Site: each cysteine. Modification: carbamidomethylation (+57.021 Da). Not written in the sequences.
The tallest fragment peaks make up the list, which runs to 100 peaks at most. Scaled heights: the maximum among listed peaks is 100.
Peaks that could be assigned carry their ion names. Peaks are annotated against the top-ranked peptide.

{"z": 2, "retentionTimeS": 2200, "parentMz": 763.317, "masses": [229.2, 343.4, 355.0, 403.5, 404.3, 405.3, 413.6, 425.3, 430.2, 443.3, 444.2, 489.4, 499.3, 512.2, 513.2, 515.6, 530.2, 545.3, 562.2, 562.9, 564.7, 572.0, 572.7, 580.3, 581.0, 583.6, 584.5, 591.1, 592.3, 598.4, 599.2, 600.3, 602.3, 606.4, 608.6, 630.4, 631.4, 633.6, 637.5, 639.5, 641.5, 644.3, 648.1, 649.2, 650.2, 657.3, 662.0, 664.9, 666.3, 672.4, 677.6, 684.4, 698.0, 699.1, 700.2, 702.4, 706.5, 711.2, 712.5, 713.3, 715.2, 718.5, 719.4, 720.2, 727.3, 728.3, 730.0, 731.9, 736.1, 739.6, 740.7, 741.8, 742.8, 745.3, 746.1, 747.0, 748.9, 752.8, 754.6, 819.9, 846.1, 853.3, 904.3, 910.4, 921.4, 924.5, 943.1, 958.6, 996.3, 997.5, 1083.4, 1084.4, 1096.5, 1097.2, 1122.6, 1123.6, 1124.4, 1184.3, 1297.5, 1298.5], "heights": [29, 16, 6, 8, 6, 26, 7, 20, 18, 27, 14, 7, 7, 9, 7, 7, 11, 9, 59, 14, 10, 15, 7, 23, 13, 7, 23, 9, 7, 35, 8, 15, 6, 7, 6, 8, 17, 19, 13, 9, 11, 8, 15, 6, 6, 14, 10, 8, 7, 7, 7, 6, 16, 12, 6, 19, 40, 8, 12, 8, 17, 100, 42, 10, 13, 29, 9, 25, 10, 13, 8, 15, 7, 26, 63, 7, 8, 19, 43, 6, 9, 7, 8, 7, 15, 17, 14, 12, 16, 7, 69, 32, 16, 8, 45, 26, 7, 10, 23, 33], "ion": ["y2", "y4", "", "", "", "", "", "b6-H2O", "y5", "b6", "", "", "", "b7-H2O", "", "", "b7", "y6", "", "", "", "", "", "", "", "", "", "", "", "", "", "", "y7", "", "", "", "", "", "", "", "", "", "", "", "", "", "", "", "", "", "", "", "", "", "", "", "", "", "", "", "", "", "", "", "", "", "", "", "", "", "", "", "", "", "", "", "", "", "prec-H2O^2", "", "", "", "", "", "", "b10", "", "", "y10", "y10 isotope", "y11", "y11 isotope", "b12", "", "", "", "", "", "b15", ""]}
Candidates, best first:
- AGASGVSSCM[+15.9949]GDSGGPL (prob. 99%)
Theoretical neutral mass: 1524.6185 Da | Share of listed intensity explained: 22% | Backbone bonds with an ion: 7 of 16 | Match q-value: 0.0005 | Residues the ladder does not order: A1-V6, S8-M10, P16-L17

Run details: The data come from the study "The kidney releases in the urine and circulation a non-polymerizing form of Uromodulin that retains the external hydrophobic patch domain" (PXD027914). Biological source: Homo sapiens. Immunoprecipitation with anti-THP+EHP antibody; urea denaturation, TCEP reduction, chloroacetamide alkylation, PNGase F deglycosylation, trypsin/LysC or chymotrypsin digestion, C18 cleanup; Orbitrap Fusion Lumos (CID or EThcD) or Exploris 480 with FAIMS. Digestion was done with chymotrypsin. Note that fragmentation was by CID. Fragment masses are of low resolution, good to about 0.5 m/z.